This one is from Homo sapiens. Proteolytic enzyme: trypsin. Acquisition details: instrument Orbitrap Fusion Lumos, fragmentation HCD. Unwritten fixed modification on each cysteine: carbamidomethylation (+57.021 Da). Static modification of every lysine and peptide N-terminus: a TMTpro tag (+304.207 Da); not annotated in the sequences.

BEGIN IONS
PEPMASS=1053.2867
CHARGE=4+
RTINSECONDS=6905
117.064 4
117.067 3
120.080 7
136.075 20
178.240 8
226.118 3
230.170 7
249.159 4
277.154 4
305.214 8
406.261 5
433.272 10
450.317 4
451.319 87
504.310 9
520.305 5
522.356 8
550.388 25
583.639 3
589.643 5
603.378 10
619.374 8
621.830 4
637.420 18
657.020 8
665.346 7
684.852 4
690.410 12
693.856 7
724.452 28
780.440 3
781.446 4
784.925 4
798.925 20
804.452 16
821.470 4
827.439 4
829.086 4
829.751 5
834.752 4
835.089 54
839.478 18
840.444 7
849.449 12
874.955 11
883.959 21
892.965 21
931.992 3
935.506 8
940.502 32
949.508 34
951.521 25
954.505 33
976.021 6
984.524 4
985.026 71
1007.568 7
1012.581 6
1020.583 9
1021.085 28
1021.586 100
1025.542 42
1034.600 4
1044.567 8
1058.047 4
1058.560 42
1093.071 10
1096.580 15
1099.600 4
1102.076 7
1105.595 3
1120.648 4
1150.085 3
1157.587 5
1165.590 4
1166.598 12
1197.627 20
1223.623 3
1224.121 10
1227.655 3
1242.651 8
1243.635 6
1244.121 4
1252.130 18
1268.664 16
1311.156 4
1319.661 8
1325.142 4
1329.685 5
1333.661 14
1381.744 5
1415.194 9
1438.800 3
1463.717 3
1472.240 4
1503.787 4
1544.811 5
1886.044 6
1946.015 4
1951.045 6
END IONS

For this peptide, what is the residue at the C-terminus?
It is lysine (K).

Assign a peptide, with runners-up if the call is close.
TNVANFPGHSGPITSIAFSENGYYLATAADDSSVK (99%)

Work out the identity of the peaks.
y1 = 451.319 | y2 = 550.388 | y3 = 637.420 | y4 = 724.452 | y5 = 839.478 | y6 = 954.505 | y7 = 1025.542 | y8 = 1096.580 | y9 = 1197.627 | y10 = 1268.664 | y11 = 1381.744 | y12 = 1544.811 | b1 = 406.261 | b2 = 520.305 | b3 = 619.374 | b4 = 690.410 | b5 = 804.452 | b6 = 951.521 | b8 = 1105.595 | b9 = 1242.651 | b9++ = 621.830 | b10 = 1329.685 | b10++ = 665.346 | b11++ = 693.856 | b13++ = 798.925 | b14++ = 849.449 | b15++ = 892.965 | b16++ = 949.508 | b17++ = 985.026 | b18++ = 1058.560 | b19++ = 1102.076 | b20++ = 1166.598 | b21++ = 1223.623 | b22++ = 1252.130 | b23++ = 1333.661 | b24++ = 1415.194 | y5-H2O = 821.470 | b11-H2O++ = 684.852 | b14-H2O++ = 840.444 | b15-H2O++ = 883.959 | b16-H2O++ = 940.502 | b17-H2O = 1951.045 | b17-H2O++ = 976.021 | b19-H2O++ = 1093.071 | b20-H2O++ = 1157.587 | b23-NH3++ = 1325.142 | int. YL-CO = 249.159 | int. YL = 277.154 | immonium F = 120.080 | immonium Y = 136.075 | intact tag = 305.214

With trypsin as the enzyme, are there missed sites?
No missed sites.

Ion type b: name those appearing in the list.
b1, b2, b3, b4, b5, b6, b8, b9, b10, b11, b13, b14, b15, b16, b17, b18, b19, b20, b21, b22, b23 and b24.

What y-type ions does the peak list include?
y1, y2, y3, y4, y5, y6, y7, y8, y9, y10, y11 and y12.